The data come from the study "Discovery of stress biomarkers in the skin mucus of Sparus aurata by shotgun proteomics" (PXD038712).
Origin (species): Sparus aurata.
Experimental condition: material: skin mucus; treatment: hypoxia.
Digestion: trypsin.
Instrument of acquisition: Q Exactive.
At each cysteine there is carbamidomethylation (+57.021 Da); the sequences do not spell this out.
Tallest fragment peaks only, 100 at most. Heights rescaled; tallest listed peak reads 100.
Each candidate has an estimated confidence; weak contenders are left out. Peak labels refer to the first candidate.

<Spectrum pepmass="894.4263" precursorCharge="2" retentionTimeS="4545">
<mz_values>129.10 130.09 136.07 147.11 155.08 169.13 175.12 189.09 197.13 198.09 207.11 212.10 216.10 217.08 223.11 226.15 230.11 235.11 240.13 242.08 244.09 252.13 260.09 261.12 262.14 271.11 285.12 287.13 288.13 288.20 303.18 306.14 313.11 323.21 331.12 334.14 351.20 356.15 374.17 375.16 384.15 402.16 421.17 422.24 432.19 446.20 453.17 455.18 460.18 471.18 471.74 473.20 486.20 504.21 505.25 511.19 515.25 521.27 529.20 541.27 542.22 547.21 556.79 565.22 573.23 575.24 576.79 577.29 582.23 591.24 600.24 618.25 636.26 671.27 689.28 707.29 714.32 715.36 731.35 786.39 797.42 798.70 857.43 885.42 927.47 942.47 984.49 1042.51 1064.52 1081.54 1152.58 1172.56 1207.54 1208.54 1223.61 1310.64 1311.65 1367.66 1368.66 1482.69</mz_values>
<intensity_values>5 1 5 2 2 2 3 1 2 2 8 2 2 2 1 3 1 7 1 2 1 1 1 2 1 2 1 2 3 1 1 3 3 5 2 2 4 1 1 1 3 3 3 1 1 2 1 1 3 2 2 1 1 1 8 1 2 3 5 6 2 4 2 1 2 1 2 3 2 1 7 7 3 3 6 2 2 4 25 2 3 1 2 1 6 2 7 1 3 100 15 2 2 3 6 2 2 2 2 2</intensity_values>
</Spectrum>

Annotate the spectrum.
PG internal 155.08; PV-CO internal 169.13; y1 175.12; PV internal 197.13; GSA-H2O internal 198.09; a2 207.11; SAA-H2O internal 212.10; GSA internal 216.10; SAA internal 230.11; b2 235.11; AAP internal 240.13; N[Deamidated]GS-H2O internal 242.08; AN[Deamidated]G internal 244.09; PGP internal 252.13; N[Deamidated]GS internal 260.09; GSAA internal 287.13; b3-H2O 288.13; y2 288.20; b3 306.14; AN[Deamidated]GS internal 331.12; FAN[Deamidated] internal 334.14; PGPV internal 351.20; b4 421.17; b5-H2O 460.18; y4 505.25; y10²⁺ 541.27; b6-H2O 547.21; b6 565.22; y11²⁺ 576.79; PGPVPE internal 577.29; b7-H2O 618.25; b7 636.26; b8-H2O 689.28; b8 707.29; y6-NH3 714.32; y6 731.35; precursor-H2O²⁺ 885.42; y8 927.47; y9 984.49; y10-NH3 1064.52; y10 1081.54; y11 1152.58; y12 1223.61; y13 1310.64; y13 isotope 1311.65; y14 1367.66; y14 isotope 1368.66; y15 1482.69

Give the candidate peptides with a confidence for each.
SFAN[Deamidated]GSAAPGPVPEGCIR
Reliability: almost certain, 99%

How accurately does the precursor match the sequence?
The calculated m/z comes out at 894.4227, for an error of +4.0 ppm.

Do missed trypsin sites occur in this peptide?
There are none.

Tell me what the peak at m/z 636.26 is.
That peak, m/z 636.26, is b7: the first 7 residues (SFANGSA), charge 1+.